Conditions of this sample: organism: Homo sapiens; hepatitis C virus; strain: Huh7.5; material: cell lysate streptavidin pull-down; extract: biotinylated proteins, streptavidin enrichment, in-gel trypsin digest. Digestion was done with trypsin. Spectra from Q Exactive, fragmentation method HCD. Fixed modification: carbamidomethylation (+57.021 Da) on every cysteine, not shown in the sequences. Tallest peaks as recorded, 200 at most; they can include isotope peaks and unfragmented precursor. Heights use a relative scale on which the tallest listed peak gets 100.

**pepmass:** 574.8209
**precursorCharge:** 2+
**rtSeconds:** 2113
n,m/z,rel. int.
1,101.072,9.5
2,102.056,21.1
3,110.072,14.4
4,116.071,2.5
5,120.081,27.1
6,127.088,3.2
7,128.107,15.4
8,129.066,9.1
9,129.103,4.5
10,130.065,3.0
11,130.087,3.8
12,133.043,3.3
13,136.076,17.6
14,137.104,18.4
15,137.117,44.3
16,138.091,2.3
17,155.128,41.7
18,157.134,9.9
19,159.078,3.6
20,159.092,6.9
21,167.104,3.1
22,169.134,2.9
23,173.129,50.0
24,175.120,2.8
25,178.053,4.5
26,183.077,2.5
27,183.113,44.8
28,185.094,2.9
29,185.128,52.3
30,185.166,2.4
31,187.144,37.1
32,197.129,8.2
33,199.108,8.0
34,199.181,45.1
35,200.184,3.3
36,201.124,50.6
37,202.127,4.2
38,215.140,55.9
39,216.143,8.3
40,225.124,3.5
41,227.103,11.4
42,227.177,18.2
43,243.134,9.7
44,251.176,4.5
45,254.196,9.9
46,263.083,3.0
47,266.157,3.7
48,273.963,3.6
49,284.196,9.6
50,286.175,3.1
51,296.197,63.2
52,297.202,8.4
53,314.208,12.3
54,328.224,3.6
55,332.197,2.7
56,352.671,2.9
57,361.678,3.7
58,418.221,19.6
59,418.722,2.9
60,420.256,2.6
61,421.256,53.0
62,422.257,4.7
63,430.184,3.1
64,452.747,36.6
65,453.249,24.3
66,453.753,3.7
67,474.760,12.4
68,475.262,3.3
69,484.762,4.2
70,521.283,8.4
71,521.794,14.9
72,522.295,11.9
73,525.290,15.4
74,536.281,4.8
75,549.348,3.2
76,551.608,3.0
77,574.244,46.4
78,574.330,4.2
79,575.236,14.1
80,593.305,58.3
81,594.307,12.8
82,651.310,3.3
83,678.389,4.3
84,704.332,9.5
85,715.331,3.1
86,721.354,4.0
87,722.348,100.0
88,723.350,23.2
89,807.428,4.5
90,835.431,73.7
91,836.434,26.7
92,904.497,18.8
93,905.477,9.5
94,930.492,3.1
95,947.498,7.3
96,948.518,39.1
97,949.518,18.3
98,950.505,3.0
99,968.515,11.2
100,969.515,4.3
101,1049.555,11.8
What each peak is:
* 102.06 = Imm-E
* 110.07 = Imm-H
* 173.13 = a2+
* 183.11 = b2-H2O+
* 185.13 = y1+
* 187.14 = TL-CO internal
* 197.13 = TL-H2O internal
* 199.18 = LL-CO internal
* 200.18 = LL-CO internal iso1
* 201.12 = b2+
* 202.13 = b2+ iso1
* 215.14 = TL internal
* 216.14 = TL internal iso1
* 225.12 = LE-H2O internal
* 227.18 = LL internal
* 243.13 = LE internal
* 284.20 = y2+
* 296.20 = b3-H2O+
* 297.20 = b3-H2O+ iso1
* 314.21 = b3+
* 328.22 = TLL internal
* 352.67 = y6-H2O++
* 361.68 = y6++
* 418.22 = y7++
* 418.72 = y7++ iso1
* 421.26 = y3+
* 422.26 = y3+ iso1
* 474.76 = y8++
* 475.26 = y8++ iso1
* 525.29 = y9++
* 536.28 = y4+
* 593.31 = y5+
* 594.31 = y5+ iso1
* 704.33 = y6-H2O+
* 722.35 = y6+
* 723.35 = y6+ iso1
* 835.43 = y7+
* 836.43 = y7+ iso1
* 948.52 = y8+
* 949.52 = y8+ iso1
* 1049.56 = y9+
Top candidate: VTLLEGDHVR[+10.0083]
Probability: 0.99
Alternatives: nothing close
Precursor mass error: +4.1 ppm
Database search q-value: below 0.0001
From protein: Cold shock domain-containing protein E1 (CSDE1, O75534)
Position in protein: 308-317
Order not fixed by the main ion series: none